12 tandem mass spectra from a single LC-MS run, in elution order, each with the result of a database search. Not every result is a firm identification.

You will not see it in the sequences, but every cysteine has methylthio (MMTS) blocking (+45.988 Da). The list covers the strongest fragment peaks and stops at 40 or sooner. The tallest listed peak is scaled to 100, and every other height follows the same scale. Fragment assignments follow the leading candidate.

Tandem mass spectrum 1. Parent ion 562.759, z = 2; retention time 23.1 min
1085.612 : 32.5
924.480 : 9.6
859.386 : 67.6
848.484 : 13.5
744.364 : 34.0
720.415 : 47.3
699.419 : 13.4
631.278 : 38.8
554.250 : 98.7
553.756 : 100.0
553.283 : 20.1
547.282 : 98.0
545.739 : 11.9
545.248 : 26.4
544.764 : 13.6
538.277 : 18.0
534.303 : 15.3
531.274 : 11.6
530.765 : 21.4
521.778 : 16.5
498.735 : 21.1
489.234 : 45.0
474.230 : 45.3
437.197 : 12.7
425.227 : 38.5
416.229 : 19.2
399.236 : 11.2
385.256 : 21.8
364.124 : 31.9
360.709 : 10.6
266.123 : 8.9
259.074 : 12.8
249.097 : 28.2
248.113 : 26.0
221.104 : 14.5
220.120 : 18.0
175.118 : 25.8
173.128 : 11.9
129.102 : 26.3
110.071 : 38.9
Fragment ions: 110.071 (imm(H)) | 175.118 (y1+) | 248.113 (b2-H2O+) | 249.097 (b2-NH3+) | 266.123 (b2+) | 364.124 (b3-NH3+) | 437.197 (y3+) | 553.756 (parent-H2O++) | 554.250 (parent-NH3++) | 631.278 (y5+) | 744.364 (y6+) | 859.386 (y7+)
First choice: QHDLGHMMR
Estimated probability: 0.99

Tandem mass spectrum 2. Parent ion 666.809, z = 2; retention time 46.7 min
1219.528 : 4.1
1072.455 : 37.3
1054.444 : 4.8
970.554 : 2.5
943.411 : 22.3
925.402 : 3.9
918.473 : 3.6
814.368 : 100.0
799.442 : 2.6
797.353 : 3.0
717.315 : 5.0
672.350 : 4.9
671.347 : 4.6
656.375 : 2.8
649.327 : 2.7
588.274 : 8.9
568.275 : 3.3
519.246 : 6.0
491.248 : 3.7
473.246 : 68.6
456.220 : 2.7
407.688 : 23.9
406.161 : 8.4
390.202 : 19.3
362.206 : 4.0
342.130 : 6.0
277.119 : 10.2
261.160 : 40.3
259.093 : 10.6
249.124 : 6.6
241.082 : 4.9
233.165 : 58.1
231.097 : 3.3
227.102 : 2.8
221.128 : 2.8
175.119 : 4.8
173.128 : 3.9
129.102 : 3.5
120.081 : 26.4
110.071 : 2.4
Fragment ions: 120.081 (imm(F)) | 175.119 (y1+) | 227.102 (int EP) | 231.097 (int EE-CO) | 233.165 (a2+) | 241.082 (int EE-H2O) | 249.124 (int FE-CO) | 259.093 (int EE) | 261.160 (b2+) | 277.119 (int FE) | 342.130 (int PED) | 362.206 (a3+) | 390.202 (b3+) | 406.161 (int FEE) | 407.688 (y7++) | 456.220 (y4-NH3+) | 473.246 (y4+) | 491.248 (a4+) | 519.246 (b4+) | 588.274 (y5+) | 717.315 (y6+) | 814.368 (y7+) | 925.402 (y8-H2O+) | 943.411 (y8+) | 1054.444 (y9-H2O+) | 1072.455 (y9+) | 1219.528 (y10+)
First choice: LFEEPEDPSNR
Estimated probability: 0.99

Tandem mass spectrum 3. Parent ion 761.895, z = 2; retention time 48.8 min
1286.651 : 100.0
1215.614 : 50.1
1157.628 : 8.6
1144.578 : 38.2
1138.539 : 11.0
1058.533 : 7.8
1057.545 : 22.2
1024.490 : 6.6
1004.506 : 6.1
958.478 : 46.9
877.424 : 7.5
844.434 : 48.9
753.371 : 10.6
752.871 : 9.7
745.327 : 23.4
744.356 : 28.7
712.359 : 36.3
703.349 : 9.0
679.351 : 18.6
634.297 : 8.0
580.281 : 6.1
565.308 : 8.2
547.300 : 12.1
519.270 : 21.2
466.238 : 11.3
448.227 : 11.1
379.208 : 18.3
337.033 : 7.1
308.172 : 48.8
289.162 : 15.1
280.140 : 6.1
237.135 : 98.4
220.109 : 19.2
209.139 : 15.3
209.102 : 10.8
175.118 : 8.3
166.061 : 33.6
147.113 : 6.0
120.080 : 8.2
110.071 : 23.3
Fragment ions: 110.071 (imm(H)) | 175.118 (y1+) | 209.102 (int HA) | 209.139 (a2+) | 237.135 (b2+) | 280.140 (int HAA) | 308.172 (b3+) | 379.208 (b4+) | 448.227 (b5-H2O+) | 466.238 (b5+) | 519.270 (y4+) | 547.300 (b6-H2O+) | 565.308 (b6+) | 634.297 (y5+) | 679.351 (b7+) | 703.349 (y13-H2O++) | 712.359 (y13++) | 844.434 (y7+) | 958.478 (y8+) | 1004.506 (b10+) | 1057.545 (y9+) | 1144.578 (y10+) | 1215.614 (y11+) | 1286.651 (y12+)
First choice: VHAASVNPIDVNMR
Estimated probability: 0.99

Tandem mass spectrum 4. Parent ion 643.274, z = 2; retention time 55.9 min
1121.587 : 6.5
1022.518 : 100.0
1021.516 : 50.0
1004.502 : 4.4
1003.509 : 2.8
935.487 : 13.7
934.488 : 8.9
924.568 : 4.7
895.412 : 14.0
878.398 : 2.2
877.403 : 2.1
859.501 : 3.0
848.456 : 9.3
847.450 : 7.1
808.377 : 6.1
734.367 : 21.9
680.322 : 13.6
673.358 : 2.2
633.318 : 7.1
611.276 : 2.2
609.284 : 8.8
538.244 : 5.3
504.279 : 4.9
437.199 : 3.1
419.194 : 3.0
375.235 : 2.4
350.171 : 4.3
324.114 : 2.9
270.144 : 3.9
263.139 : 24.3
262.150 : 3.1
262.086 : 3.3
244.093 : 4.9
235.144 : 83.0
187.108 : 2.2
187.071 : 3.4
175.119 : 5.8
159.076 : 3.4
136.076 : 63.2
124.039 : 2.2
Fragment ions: 159.076 (a2+) | 175.119 (y1+) | 187.071 (b2+) | 244.093 (b3+) | 324.114 (y2+) | 437.199 (y3+) | 538.244 (y4+) | 609.284 (y5+) | 680.322 (y6+) | 808.377 (y7+) | 877.403 (y8-H2O+) | 878.398 (y8-H2O+ iso1) | 895.412 (y8+)
First choice: GEGM[Oxidation]SQAATICR
Estimated probability: 0.90
Probably mixed in: YVSSLTEEISR [z=2] - 262.150 (y2+) | 263.139 (b2+) | 350.171 (b3+) | 375.235 (y3+) | 504.279 (y4+) | 633.318 (y5+) | 734.367 (y6+) | 847.450 (y7+) | 934.488 (y8+) | 1021.516 (y9+)

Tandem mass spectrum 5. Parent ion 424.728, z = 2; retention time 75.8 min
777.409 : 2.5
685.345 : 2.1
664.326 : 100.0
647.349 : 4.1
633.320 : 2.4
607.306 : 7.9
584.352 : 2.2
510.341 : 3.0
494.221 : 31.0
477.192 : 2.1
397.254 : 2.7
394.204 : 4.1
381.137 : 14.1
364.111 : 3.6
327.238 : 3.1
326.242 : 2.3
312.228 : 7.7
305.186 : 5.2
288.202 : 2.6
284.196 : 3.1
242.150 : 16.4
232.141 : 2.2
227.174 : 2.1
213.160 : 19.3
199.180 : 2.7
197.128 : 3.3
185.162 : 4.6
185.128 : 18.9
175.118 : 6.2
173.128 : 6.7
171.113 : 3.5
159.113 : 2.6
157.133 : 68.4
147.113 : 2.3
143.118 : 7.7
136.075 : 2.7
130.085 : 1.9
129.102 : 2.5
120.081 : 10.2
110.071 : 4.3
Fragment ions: 143.118 (int LG-CO) | 157.133 (a2+) | 171.113 (int LG) | 175.118 (y1+) | 185.128 (b2+) | 199.180 (int LL-CO) | 227.174 (int LL) | 232.141 (y2+) | 242.150 (b3+) | 284.196 (int LGL) | 364.111 (y3-NH3+) | 381.137 (y3+) | 477.192 (y4-NH3+) | 494.221 (y4+) | 607.306 (y5+) | 664.326 (y6+) | 777.409 (y7+)
First choice: ALGLLCGR
Estimated probability: 0.99

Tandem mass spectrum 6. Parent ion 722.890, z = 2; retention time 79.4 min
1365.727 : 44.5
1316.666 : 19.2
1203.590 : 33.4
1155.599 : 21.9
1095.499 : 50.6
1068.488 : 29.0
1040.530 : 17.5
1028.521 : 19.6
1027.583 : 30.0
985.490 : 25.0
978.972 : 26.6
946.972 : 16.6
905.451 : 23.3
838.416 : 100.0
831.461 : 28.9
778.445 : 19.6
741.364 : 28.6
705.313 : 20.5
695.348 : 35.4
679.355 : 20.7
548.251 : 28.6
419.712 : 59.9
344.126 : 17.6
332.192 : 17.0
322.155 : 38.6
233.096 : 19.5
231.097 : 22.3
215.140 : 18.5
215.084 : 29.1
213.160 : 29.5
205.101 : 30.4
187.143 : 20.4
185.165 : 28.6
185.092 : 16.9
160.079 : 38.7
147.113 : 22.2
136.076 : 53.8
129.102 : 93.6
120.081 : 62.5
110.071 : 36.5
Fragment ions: 129.102 (y1-H2O+) | 136.076 (imm(Y)) | 147.113 (y1+) | 332.192 (y3+) | 778.445 (y7+) | 1040.530 (y9+) | 1203.590 (y10+) | 1316.666 (y11+)
First choice: KLYCIYVAIGQK
Estimated probability: 0.90

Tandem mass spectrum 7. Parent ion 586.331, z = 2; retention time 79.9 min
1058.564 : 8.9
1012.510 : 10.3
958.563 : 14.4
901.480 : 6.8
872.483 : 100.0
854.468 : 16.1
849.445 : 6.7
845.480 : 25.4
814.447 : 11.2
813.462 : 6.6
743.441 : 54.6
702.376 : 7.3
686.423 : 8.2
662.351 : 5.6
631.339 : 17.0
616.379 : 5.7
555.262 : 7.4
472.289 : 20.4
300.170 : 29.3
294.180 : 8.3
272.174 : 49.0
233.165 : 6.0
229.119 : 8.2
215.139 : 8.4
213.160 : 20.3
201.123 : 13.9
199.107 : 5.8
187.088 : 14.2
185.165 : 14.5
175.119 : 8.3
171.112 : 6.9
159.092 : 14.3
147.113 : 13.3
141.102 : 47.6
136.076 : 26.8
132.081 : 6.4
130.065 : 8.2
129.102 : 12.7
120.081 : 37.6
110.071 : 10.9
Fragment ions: 159.092 (imm(W)) | 175.119 (y1+) | 201.123 (int IS) | 215.139 (int TI) | 272.174 (y2+) | 300.170 (b2+) | 472.289 (y4+) | 686.423 (y6+) | 743.441 (y7+) | 854.468 (y8-H2O+) | 872.483 (y8+) | 1058.564 (y9+)
First choice: LWEGTISIPR
Estimated probability: 0.99

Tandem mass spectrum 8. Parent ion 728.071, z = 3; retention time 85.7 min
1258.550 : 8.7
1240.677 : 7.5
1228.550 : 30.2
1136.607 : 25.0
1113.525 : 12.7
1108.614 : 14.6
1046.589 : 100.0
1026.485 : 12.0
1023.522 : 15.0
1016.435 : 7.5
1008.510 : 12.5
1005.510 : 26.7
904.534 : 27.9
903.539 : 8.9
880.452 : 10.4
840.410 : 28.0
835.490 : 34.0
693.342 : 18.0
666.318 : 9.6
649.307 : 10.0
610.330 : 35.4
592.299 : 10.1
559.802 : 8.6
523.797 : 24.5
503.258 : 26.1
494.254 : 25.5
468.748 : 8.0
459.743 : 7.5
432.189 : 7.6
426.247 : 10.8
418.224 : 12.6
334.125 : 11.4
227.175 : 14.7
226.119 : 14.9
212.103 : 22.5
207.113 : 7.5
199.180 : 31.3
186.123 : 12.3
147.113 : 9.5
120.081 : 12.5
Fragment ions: 147.113 (y1+) | 212.103 (int PN) | 226.119 (int PQ) | 418.224 (b8++) | 426.247 (b4+) | 459.743 (b9-H2O++) | 468.748 (b9++) | 503.258 (b10-H2O++) | 523.797 (y9++) | 559.802 (b11-H2O++) | 610.330 (b6+) | 835.490 (y7+) | 1005.510 (b10-H2O+) | 1023.522 (b10+) | 1046.589 (y9+) | 1108.614 (a11+) | 1136.607 (b11+)
First choice: RTPAPSPQTSIPNPITYLTK
Estimated probability: 0.90
Probably mixed in: LLDSWFTSTQEK [z=2] - 227.175 (b2+) | 693.342 (y6+) | 840.410 (y7+) | 1026.485 (y8+) | 1113.525 (y9+) | 1228.550 (y10+)

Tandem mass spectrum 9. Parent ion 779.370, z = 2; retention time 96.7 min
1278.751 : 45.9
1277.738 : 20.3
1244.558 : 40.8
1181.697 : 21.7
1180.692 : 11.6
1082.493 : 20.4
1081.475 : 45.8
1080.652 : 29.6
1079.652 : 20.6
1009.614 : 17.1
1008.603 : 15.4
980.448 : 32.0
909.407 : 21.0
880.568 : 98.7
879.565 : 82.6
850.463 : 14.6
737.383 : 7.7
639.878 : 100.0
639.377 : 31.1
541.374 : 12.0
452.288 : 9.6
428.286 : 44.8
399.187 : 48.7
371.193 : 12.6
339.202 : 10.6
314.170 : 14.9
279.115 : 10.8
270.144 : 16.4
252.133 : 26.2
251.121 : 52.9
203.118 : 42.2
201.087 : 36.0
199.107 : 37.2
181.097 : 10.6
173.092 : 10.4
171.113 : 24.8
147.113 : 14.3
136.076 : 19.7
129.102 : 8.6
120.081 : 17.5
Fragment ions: 136.076 (imm(Y)) | 173.092 (a2+) | 201.087 (b2+) | 314.170 (b3+) | 909.407 (y7+) | 980.448 (y8+) | 1244.558 (y10+)
First choice: EAIYTAMNQVLCR
Estimated probability: 0.90

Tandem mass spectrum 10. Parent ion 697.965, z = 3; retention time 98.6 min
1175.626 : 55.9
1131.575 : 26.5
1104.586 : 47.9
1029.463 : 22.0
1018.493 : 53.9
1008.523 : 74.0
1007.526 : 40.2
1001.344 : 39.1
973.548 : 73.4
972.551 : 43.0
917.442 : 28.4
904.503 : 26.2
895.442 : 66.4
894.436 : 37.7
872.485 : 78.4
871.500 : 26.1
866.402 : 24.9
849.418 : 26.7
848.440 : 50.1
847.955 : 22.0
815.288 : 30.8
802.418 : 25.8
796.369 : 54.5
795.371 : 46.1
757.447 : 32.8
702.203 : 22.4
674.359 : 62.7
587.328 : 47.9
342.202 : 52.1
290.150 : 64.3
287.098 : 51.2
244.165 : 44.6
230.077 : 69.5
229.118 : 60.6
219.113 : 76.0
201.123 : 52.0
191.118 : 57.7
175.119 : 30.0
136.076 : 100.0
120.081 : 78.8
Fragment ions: 136.076 (imm(Y)) | 244.165 (y2+) | 342.202 (y6-NH3++) | 757.447 (y7+) | 796.369 (y14++) | 872.485 (y8+)
First choice: CSYTEEAQCIDGTIEIPK
Estimated probability: 0.60
Probably mixed in: DLLVTGAYEITDQSGGAGGLR [z=3] - 175.119 (y1+) | 229.118 (b2+) | 587.328 (y7+) | 674.359 (y8+) | 802.418 (y9+) | 917.442 (y10+) | 1018.493 (y11+) | 1131.575 (y12+)

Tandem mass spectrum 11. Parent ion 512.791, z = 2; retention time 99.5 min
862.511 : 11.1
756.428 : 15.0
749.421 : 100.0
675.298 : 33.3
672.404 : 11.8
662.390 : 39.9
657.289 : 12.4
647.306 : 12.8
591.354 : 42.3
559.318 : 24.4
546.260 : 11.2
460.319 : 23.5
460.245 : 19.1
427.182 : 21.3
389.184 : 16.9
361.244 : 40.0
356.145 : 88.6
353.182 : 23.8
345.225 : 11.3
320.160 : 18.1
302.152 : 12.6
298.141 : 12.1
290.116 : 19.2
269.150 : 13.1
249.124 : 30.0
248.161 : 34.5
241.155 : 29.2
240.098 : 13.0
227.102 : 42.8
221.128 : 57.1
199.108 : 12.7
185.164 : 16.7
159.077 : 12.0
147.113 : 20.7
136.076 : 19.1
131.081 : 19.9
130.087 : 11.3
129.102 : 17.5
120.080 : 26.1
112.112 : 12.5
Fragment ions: 240.098 (b2+) | 345.225 (y3+) | 353.182 (b3+) | 559.318 (y5+) | 672.404 (y6+)
First choice: [Gln->pyro-Glu]-QQLLVDIGR
Estimated probability: 0.90
Probably mixed in: TFAPEEISAMVLTK [z=3] - 147.113 (y1+) | 248.161 (y2+) | 249.124 (b2+) | 320.160 (b3+) | 361.244 (y3+) | 591.354 (y5+) | 662.390 (y6+) | 675.298 (b6+) | 749.421 (y7+) | 862.511 (y8+)

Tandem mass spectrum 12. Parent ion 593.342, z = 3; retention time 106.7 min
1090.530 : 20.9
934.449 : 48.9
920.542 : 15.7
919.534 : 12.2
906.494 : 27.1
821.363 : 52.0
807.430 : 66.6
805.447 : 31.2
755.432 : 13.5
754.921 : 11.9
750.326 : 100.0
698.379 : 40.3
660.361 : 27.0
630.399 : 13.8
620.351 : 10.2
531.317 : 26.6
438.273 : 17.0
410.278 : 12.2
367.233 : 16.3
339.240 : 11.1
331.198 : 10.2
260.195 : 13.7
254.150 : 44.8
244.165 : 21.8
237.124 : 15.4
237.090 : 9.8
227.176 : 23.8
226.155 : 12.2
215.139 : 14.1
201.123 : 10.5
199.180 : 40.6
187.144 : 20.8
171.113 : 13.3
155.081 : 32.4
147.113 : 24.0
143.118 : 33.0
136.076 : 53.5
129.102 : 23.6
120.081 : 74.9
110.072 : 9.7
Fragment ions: 120.081 (imm(F)) | 129.102 (y1-H2O+) | 147.113 (y1+) | 199.180 (a2+) | 227.176 (b2+) | 260.195 (y2+) | 531.317 (y5+) | 660.361 (y6+) | 755.432 (b8-H2O+) | 807.430 (y7+) | 906.494 (y8+)
First choice: LILTSSASVVFEGVDIK
Estimated probability: 0.90

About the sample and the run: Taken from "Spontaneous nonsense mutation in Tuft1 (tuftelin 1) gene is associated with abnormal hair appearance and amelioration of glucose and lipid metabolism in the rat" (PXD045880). In terms of species, the sample is from Rattus norvegicus. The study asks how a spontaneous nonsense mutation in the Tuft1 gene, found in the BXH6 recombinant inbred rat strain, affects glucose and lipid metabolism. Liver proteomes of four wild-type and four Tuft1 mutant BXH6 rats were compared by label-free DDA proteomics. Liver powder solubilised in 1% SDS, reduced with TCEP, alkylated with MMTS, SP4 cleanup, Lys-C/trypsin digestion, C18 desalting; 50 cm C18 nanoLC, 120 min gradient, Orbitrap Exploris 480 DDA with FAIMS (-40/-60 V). Recorded for this sample: strain: BXH6 recombinant inbred; material: liver; genotype: wild type. Proteins were cut into peptides with trypsin. Acquisition details: instrument Orbitrap Exploris 480, fragmentation HCD.